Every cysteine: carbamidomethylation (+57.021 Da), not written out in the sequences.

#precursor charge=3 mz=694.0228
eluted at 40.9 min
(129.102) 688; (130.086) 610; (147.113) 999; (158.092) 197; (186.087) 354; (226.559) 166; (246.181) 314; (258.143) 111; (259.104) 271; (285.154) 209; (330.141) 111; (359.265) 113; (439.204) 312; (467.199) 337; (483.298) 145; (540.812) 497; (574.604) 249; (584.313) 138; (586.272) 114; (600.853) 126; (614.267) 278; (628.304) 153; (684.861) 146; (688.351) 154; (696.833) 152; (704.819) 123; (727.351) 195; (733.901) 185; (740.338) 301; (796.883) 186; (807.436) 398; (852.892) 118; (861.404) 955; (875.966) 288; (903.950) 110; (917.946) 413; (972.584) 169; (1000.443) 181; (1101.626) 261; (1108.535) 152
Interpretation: SGNAHFLASDDRHAIELVK 99%
PTMs: none | Precursor mass error: -1.5 ppm | Matched intensity: 80% | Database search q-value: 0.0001 | Protein match: Acetyl-CoA carboxylase, carboxyltransferase component (Subunits alpha and beta) (Ferpe_1626, H9UDU2) | Protein positions: 223-241 | Taxon: Fervidobacterium pennivorans | Observed mass: 2079.047 Da | Order not shown by the fragments: S1-N3, A8-D10, R12-H13
Peaks accounted for: 129.102 = y1-H2O, 130.086 = y1-NH3, 147.113 = y1, 158.092 = internal-NA-CO, 186.087 = internal-NA, 246.181 = y2, 259.104 = b3, 330.141 = b4, 359.265 = y3, 439.204 = a5, 467.199 = b5, 483.298 = y8++, 540.812 = y9++, 586.272 = a6, 614.267 = b6, 688.351 = precursor-NH3+++, 704.819 = b13++, 727.351 = b7, 733.901 = y13++, 740.338 = b14++, 796.883 = b15++, 807.436 = y14++, 852.892 = b16-NH3++, 861.404 = b16++, 875.966 = y15++, 917.946 = b17++, 1000.443 = b10

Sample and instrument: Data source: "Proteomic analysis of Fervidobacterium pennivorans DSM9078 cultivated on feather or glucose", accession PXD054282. Biological source: Fervidobacterium pennivorans DSM 9078. Conditions of this sample: strain: DSM 9078; genome: CP003260. The proteins had been digested by trypsin. Instrument: Orbitrap Exploris 480.